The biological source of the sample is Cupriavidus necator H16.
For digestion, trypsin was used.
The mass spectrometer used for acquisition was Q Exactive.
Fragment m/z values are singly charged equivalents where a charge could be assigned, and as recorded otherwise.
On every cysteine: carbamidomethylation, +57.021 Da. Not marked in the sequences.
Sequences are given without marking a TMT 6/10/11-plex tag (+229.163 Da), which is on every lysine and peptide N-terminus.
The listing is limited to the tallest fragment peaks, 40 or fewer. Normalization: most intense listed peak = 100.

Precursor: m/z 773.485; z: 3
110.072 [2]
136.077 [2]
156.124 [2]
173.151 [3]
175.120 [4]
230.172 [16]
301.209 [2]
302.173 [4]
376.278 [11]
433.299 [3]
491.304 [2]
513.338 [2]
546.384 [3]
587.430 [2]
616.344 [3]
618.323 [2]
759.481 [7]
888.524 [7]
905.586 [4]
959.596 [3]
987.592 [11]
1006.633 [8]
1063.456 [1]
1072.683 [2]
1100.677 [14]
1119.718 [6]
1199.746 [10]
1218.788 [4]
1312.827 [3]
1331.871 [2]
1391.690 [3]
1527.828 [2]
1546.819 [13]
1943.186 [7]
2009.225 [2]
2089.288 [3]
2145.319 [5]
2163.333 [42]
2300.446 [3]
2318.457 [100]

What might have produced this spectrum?
KGDEVIVLTGKDK (confident, 99%)

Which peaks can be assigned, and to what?
intact tag: 230.172
y1: 376.278
y2: 491.304
b1: 587.430
b3: 759.481
b4: 888.524
y4: 905.586
a5: 959.596
b5: 987.592
y5: 1006.633
a6: 1072.683
b6: 1100.677
y6: 1119.718
b7: 1199.746
y7: 1218.788
b8: 1312.827
y8: 1331.871
b12: 1943.186
p: 2318.457

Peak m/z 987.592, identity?
The annotation at m/z 987.592 is b5, which stands for the first 5 residues (KGDEV), charge 1+.

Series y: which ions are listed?
y1, y2, y4, y5, y6, y7 and y8.